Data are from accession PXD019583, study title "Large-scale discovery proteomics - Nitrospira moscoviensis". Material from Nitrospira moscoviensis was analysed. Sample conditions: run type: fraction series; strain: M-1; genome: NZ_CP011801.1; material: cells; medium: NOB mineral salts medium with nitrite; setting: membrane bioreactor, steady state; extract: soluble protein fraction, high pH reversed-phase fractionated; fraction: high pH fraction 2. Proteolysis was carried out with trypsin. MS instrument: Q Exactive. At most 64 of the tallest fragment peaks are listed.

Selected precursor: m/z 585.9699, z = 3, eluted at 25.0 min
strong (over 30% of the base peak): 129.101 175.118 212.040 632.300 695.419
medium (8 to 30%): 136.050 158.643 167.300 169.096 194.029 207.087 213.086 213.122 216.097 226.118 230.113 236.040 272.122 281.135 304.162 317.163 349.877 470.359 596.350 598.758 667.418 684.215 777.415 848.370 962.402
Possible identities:
1. TQRPLVVNDTAQEER (almost certain)
PTMs: none | Monoisotopic mass: 1754.8911 Da | Precursor error: -1.9 ppm | Share of listed intensity explained: 40% | Cleavages seen: 9 of 14 | Source protein: HyfR-type DNA-binding transcriptional activator (Modular protein) (NITMOv2_0435, A0A0K2G7B6) | Residues: 273-287 | Species: Nitrospira moscoviensis | Order not fixed by the main ion series: T1-Q2, R3-L5, D9-T10, Q12-E13
What each peak is:
y1 175.118
b2-NH3 213.086
b2 230.113
y4 2+ 281.135
y2 304.162
b5 596.350
y5 632.300
b6 695.419
y7 848.370
y8 962.402